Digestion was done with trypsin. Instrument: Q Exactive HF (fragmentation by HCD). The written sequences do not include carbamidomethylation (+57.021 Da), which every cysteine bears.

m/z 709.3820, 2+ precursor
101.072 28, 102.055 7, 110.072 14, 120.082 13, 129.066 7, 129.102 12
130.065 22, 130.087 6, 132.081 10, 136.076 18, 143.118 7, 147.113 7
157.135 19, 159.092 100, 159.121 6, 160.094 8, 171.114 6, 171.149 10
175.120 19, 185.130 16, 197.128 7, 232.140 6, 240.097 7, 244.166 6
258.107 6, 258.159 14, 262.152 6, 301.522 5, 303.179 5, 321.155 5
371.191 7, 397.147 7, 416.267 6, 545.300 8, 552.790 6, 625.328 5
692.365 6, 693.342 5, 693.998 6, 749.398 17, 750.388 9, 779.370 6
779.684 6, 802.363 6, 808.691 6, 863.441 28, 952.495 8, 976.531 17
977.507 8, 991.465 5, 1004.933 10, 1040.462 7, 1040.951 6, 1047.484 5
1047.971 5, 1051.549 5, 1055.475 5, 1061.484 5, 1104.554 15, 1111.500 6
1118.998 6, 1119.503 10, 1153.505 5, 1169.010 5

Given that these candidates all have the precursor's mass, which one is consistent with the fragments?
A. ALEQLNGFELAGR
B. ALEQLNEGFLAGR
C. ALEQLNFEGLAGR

ALEQLNGFELAGR, labeled A. A count of matched b and y ions gives 11 for A, 9 for B and 9 for C.

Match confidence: 0.99
Identified fragments: 175.120 (y1 +R) | 232.140 (y2 +G) | 303.179 (y3 +A) | 416.267 (y4 +L) | 545.300 (y5 +E) | 692.365 (y6 +F) | 749.398 (y7 +G) | 863.441 (y8 +N) | 976.531 (y9 +L) | 552.790 (y10^2+ +Q) | 185.130 (b2 +AL) | 157.135 (a2) | 371.191 (internal-LEQ) | 101.072 (imm Q) | 102.055 (imm E) | 120.082 (imm F)